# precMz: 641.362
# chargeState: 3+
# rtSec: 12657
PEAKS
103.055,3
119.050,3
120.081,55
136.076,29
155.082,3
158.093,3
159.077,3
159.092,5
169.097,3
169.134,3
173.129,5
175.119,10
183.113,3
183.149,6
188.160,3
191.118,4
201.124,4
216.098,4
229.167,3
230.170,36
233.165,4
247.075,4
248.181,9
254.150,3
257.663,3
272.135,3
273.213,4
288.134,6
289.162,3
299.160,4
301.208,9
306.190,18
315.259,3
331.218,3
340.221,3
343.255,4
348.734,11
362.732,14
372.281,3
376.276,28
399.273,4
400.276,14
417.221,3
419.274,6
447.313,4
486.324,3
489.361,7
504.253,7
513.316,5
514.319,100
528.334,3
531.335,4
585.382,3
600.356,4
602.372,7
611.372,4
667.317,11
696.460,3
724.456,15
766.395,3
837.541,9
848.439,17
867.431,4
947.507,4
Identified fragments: 175.119 y1 +R, 289.162 y2 +N, 417.221 y3 +Q, 504.253 y4 +S, 667.317 y5 +Y, 867.431 y7 +SL, 301.208 b1 +[+229.1629]-A, 400.276 b2 +V, 514.319 b3 +N, 611.372 b4 +P, 724.456 b5 +L, 837.541 b6 +L, 158.093 y1-NH3, 272.135 y2-NH3, 273.213 a1, 372.281 a2, 486.324 a3, 696.460 a5, 159.077 AS internal, 173.129 SL-CO internal, 183.113 SL-H2O internal, 201.124 SL internal, 216.098 SQ internal, 120.081 F immonium, 136.076 Y immonium, 230.170 tag ion
Sequence: [+229.1629]-AVNPLLFASLYSQNR
Reliability: confident
Modifications: a TMT 6/10/11-plex tag on the N-terminus
Formula: C85[13C]4H141N22[15N]O24
Calculated mass: 1921.0624 Da
Matched intensity: 61%
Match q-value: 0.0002
Observed mass: 1921.064 Da

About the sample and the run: The sample was taken from Emiliania huxleyi. Digestion of the proteins employed trypsin. Instrument and fragmentation method: Q Exactive HF, HCD.